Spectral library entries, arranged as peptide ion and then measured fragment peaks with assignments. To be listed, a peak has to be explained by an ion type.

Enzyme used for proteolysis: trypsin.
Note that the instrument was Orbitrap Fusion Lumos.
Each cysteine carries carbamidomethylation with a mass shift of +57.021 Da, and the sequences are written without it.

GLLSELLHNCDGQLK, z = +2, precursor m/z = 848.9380
110.0712 79 immonium H
129.1021 148 y1-H2O
130.0862 110 y1-NH3
143.1177 264 a2
147.1127 211 y1
171.1126 190 b2
186.0873 53 GQ internal
201.1231 84 LS internal
217.0815 73 SE internal
252.1087 57 HN internal
260.1965 237 y2
284.1962 217 b3
312.1551 84 LSE-H2O internal
330.1653 166 LSE internal
353.2174 73 b4-H2O
371.2287 119 b4
443.2500 72 LLSE internal
445.2763 298 y4
472.2757 81 a5
482.2600 227 b5-H2O
500.2708 146 b5
527.1658 136 HNCD internal
560.3040 69 y5
585.3596 86 a6
595.3445 118 b6-H2O
613.3559 137 b6
720.3329 222 y6
817.3495 90 y7-NH3
834.3762 455 y7
863.4986 121 b8
953.4220 48 y8-H2O
954.4095 117 y8-NH3
971.4346 999 y8
977.5427 73 b9
1067.4825 71 y9-NH3
1084.5186 437 y9
1197.6016 288 y10
1252.5947 105 b11
1308.6375 52 y11-H2O
1309.6200 65 b12
1326.6429 229 y11
1413.6772 407 y12
1437.6742 171 b13
1526.7604 164 y13
1696.8649 419 prec
Confidence: 0.99

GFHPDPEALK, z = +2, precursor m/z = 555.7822
102.0547 17 immonium E
110.0711 727 immonium H
120.0805 34 immonium F
129.1020 223 y1-H2O
130.0861 127 y1-NH3
147.1125 225 y1
177.1024 67 a2
205.0955 19 b2
213.0867 32 PD internal
227.1009 63 PE internal
235.1187 40 HP internal
260.1975 81 y2
298.1376 192 PEA internal
314.1618 67 a3
324.1449 621 b3-H2O
331.2318 113 y3
342.1566 851 b3
350.1449 33 HPD internal
390.6704 22 b7++
411.2250 92 PEAL internal
413.1648 23 DPEA internal
426.1873 24 b8++
439.1825 38 PDPE internal
460.2762 21 y4
510.2193 157 PDPEA internal
539.3214 17 y5-H2O
623.3011 121 PDPEAL internal
655.3397 15 y6-NH3
672.3583 67 y6
769.4080 999 y7
780.3310 102 b7
823.3718 31 a8
851.3640 225 b8
888.4573 62 y8-H2O
906.4655 360 y8
936.4548 20 a9
964.4539 89 b9
Confidence: 0.99